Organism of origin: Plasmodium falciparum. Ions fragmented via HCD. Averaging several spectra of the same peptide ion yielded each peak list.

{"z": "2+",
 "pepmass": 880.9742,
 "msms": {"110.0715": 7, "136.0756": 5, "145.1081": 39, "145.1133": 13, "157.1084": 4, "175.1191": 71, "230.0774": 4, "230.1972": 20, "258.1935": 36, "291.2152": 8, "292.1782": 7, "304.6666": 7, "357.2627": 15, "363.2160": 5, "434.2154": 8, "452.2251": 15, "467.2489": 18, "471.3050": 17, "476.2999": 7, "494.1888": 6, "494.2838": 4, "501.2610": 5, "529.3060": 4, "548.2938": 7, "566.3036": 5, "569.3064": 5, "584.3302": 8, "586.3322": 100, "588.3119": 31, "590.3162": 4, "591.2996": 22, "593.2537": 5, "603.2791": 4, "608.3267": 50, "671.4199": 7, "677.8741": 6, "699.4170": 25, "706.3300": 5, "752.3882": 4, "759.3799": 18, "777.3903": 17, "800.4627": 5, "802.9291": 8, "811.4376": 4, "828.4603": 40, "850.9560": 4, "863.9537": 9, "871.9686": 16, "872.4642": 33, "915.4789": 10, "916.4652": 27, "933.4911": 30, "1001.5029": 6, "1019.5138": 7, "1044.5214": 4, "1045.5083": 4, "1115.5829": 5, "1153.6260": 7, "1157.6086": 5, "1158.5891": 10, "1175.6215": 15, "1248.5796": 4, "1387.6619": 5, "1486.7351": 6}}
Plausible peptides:
* (itraq4)-IVNDLEPLDNYRR (99%)
Calculated monoisotopic mass: 1759.9339 Da
Explained intensity: 81%
Bonds covered: 9 of 12
Protein's organism: Plasmodium falciparum
Order not shown by the fragments: P7-D9, Y11-R12
Annotation: b4+ 586.3322; y1+ 175.1191; y4+ 608.3267; b6+ 828.4603; tag ion 145.1081; b1+ 258.1935; p-NH3++ 872.4642; y9++ 588.3119; y7+ 933.4911; y7-NH3+ 916.4652; b5+ 699.4170; y4-NH3+ 591.2996; a1+ 230.1972; int PLDNYR 759.3799; y7++ 467.2489; b3+ 471.3050; p-H2O++ 871.9686; b2+ 357.2627; y9+ 1175.6215; y7-H2O+ 915.4789; y9-NH3+ 1158.5891; int NYR 434.2154; b9+ 1153.6260; a5+ 671.4199; y12-NH3+ 1486.7351; y11-NH3+ 1387.6619; b4-NH3+ 569.3064; immonium Y 136.0756; y9-H2O+ 1157.6086; a6+ 800.4627; y5-NH3+ 706.3300; y8-NH3+ 1045.5083; b6-NH3+ 811.4376; y4-H2O+ 590.3162; y12++ 752.3882; y1-H2O+ 157.1084; y3+ 494.2838; int PLDNY 603.2791; y8-H2O+ 1044.5214; int ND 230.0774